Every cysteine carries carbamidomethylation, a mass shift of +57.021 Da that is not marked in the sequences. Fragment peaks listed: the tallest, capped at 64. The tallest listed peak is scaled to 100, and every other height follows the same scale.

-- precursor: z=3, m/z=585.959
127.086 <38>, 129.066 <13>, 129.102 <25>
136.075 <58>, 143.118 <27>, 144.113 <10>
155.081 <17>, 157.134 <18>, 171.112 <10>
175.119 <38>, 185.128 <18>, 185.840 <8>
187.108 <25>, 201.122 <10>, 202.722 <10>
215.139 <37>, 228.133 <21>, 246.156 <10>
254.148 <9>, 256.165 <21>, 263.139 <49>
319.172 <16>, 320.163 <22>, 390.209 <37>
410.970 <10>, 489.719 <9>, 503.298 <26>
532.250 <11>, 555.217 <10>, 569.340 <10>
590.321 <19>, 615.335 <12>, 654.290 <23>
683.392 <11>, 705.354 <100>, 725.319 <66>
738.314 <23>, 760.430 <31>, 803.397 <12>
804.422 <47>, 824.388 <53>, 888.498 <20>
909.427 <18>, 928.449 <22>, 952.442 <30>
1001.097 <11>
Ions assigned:
| m/z | ion |
|---|---|
| 175.119 | y1 +R |
| 319.172 | y3 +GS |
| 390.209 | y4 +A |
| 503.298 | y5 +L |
| 590.321 | y6 +S |
| 705.354 | y7 +D |
| 804.422 | y8 +V |
| 555.217 | b5 |
| 654.290 | b6 +V |
| 725.319 | b7 +A |
| 824.388 | b8 +V |
| 952.442 | b9 +Q |
| 129.066 | AG internal |
| 143.118 | AV-CO internal |
| 157.134 | LA-CO internal |
| 171.112 | AV internal |
| 185.128 | LA internal |
| 201.122 | SL internal |
| 228.133 | VQ internal |
Rank 1: [+43.0058]-SSEHAVAVQVDSLAGSR
Estimated probability: 0.65
Neutral mass: 1754.855 Da

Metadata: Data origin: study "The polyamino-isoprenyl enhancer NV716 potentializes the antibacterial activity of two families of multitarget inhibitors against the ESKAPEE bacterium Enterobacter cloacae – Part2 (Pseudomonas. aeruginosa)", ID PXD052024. The specimen is from Pseudomonas aeruginosa BWHPSA046. The protein sample was treated with trypsin for digestion. Instrument | Q Exactive Plus. Peaks come from MaxQuant's processed lists, in which most multiply charged fragments are given as 1+.